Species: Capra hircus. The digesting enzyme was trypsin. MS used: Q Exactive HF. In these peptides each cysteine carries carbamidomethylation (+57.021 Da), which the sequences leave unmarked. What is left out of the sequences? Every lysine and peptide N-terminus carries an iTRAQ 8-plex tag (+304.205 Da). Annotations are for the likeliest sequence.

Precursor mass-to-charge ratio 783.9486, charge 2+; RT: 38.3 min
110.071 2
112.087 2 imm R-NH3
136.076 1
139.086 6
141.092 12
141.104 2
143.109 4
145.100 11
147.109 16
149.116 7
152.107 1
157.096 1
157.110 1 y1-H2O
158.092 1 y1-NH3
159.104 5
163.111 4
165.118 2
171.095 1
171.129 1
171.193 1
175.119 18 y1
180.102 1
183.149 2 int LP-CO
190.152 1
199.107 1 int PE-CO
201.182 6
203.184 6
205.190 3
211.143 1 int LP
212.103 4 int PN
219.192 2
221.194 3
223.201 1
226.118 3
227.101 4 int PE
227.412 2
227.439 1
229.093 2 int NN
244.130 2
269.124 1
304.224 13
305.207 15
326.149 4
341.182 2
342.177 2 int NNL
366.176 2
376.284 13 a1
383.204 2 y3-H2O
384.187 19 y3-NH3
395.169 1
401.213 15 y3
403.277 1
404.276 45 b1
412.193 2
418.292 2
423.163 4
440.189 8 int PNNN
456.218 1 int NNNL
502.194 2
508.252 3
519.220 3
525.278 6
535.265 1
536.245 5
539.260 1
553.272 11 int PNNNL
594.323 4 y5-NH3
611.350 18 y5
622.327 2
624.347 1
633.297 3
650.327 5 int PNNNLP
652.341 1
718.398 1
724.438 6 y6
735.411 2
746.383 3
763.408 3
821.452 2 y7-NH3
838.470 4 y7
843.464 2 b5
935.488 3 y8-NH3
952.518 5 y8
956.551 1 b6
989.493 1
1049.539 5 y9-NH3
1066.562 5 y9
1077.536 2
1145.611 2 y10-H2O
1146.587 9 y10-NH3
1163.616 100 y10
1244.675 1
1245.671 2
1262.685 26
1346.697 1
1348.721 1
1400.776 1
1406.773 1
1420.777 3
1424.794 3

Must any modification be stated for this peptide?
No, none to report.

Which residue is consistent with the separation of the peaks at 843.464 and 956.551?
A gap of 113.087 fits leucine or isoleucine (L/I), residue mass 113.084.

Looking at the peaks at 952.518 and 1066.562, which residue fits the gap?
Here the gap is 114.044, a match for asparagine (N) with its residue mass of 114.043.

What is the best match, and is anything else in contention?
VPNNNLPIPER
How sure: confident